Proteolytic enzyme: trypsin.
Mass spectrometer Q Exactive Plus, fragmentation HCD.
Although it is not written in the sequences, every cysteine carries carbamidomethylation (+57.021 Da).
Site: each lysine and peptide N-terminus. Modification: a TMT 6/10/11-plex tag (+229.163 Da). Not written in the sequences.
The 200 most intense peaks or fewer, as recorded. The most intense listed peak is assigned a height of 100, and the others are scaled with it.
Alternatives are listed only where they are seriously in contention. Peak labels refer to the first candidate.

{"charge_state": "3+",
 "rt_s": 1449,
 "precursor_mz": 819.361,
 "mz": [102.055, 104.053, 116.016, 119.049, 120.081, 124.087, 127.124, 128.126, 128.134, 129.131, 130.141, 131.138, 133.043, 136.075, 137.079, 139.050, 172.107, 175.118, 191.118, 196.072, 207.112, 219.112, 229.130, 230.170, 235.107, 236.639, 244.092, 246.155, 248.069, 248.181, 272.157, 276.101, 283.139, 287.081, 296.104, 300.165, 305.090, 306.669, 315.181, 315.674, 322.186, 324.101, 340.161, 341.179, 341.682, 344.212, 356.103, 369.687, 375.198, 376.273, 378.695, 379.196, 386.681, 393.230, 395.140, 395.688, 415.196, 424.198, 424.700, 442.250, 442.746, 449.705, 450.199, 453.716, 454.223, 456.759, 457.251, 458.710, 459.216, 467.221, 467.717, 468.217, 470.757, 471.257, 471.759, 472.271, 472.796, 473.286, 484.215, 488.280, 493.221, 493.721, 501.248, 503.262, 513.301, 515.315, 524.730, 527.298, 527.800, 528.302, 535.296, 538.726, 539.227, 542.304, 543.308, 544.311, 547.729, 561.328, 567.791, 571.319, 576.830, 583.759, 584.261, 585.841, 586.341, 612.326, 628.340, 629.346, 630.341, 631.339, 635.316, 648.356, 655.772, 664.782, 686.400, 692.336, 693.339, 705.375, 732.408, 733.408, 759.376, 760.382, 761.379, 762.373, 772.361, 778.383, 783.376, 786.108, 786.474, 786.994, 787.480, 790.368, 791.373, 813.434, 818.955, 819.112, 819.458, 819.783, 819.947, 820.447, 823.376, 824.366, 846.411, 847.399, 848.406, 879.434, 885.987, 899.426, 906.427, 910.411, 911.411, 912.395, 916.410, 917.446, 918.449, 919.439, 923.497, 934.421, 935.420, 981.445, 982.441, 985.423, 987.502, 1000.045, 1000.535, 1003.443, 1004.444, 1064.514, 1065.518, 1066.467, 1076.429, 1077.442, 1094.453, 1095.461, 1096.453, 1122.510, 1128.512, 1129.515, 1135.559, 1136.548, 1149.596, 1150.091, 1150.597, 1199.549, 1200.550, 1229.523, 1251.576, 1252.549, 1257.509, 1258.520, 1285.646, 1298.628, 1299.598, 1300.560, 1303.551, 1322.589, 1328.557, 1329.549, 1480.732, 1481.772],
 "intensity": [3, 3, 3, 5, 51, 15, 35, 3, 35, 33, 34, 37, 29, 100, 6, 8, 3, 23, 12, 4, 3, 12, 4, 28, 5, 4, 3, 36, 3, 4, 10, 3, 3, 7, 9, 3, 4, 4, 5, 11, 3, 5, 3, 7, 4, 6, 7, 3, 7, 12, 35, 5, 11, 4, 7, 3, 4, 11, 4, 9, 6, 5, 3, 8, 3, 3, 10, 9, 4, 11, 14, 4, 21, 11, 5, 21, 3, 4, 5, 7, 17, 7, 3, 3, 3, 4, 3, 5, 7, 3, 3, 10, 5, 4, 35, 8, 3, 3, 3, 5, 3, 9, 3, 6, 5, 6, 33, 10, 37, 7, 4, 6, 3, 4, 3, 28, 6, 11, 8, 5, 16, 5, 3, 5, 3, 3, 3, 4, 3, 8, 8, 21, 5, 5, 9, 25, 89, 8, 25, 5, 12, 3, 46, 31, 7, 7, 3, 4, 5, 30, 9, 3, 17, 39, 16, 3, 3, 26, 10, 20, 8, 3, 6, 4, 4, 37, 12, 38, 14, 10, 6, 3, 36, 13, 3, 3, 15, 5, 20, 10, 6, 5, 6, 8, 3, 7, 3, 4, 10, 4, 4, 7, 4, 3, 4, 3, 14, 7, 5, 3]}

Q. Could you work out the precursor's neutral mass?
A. Mass (neutral) 2455.061 Da, computed as (m/z − 1.00728) × 3.

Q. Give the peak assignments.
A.
y1 +R: 175.118
y2 +A: 246.155
y3 +E: 375.198
y4 +L: 488.280
y5 +M(+15.99): 635.316
y6 +G: 692.336
y7 +M: 823.376
y8 +S: 910.411
y9 +A: 981.445
y10 +F: 1128.512
y11 +A: 1199.549
b1 +N: 344.212
b2 +Q: 472.271
b3 +A: 543.308
b4 +S: 630.341
b5 +C: 790.368
b6 +G: 847.399
b7 +S: 934.421
b8 +C: 1094.453
b9 +Y: 1257.509
b10 +A: 1328.557
y2-NH3: 229.130
y5-CH4SO: 571.319
y6-CH4SO: 628.340
y7-CH4SO: 759.376
y8-CH4SO: 846.411
y9-CH4SO: 917.446
y10-CH4SO: 1064.514
y11-CH4SO: 1135.559
b4-H2O: 612.326
b5-H2O: 772.361
b7-H2O: 916.410
a3: 515.315
a5: 762.373
a7: 906.427
a9: 1229.523
a10: 1300.560
int AF-CO: 191.118
int YA-CO: 207.112
int AF: 219.112
int YA: 235.107
int SC: 248.069
int SMG: 276.101
int SCG-H2O: 287.081
int CY-CO: 296.104
int SCG: 305.090
int CY: 324.101
int CYA: 395.140
imm(E): 102.055
imm(M): 104.053
imm(F): 120.081
imm(C(cam)): 133.043
imm(Y): 136.075
whole tag: 230.170
reporter ion: 127.124
reporter ion: 128.126
reporter ion: 128.134
reporter ion: 129.131
reporter ion: 130.141
reporter ion: 131.138
imm(Y) M+1: 137.079
b3 M+1: 544.311
y6-CH4SO M+1: 629.346
b4 M+1: 631.339
y6 M+1: 693.339
y7-CH4SO M+1: 760.382
y7-CH4SO M+2: 761.379
b5 M+1: 791.373
b6 M+1: 848.406
y8 M+1: 911.411
y9-CH4SO M+1: 918.449
b7 M+1: 935.420
y9 M+1: 982.441
y10-CH4SO M+1: 1065.518
b8 M+1: 1095.461
y10 M+1: 1129.515
y11 M+1: 1200.550
b9 M+1: 1258.520
b10 M+1: 1329.549

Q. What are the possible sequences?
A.
1. NQASCGSCYAFASMGM(+15.99)LEAR	99%
Apparently also in the isolation window: AM(+15.99)LSGPGQFAENETNEVNFR, charge 3, m/z 819.40; its peaks: y2 322.186, y4 535.296, b3 561.328, b4 648.356, b5 705.375, y6 778.383, y7 879.434, y9 1122.510, y11 1322.589